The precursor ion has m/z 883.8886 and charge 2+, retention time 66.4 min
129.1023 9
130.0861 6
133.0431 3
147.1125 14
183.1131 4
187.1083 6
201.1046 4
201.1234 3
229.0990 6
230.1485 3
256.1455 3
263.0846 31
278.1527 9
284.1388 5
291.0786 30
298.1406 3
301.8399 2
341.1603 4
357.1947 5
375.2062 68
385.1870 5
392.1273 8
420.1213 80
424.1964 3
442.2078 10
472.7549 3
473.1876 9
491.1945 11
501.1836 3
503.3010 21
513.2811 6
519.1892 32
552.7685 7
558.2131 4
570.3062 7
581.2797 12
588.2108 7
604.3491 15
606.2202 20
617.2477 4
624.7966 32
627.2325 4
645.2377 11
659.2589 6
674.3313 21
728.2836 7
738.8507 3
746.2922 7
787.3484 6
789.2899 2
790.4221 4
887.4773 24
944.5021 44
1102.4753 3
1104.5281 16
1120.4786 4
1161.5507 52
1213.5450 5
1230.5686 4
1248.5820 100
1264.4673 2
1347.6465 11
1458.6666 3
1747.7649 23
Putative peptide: C[+39.9949]FEVSGC[+57.0215]GPWTKPMK (likely)
Peaks accounted for: 1248.58: y11, 420.12: b3, 375.21: y3, 1161.55: y10, 944.50: y8, 519.19: b4, 624.80: y11++, 263.08: a2, 291.08: b2, 887.48: y7, 503.30: y4, 674.33: y12++, 606.22: b5, 1104.53: y9, 604.35: y5, 147.11: y1, 581.28: y10++, 491.19: a4, 1347.65: y12, 645.24: b6-H2O, 442.21: internal GPWT, 129.10: y1-H2O, 278.15: y2, 392.13: a3, 588.21: b5-H2O, 552.77: y9++, 130.09: y1-NH3, 513.28: internal PWTK, 187.11: internal VS, 229.10: internal PM, 284.14: internal PW, 357.19: y3-H2O, 385.19: internal PWT, 341.16: internal GPW, 201.10: internal PM-CO, 1230.57: y11-H2O, 790.42: y6, 501.18: b4-H2O, 472.75: y8++, 230.15: internal TK, 738.85: y13++, 133.04: immonium C(cam), 256.15: internal PW-CO, 1264.47: b11

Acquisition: This one is from Sordaria macrospora. Conditions of this sample: strain: R19027 (wild type); genotype: wild type; genome: PRJNA391581; material: mycelium; time: 7 days; medium: BMM liquid medium; method: trypsin digestion, pH 8. Digestion protease: trypsin.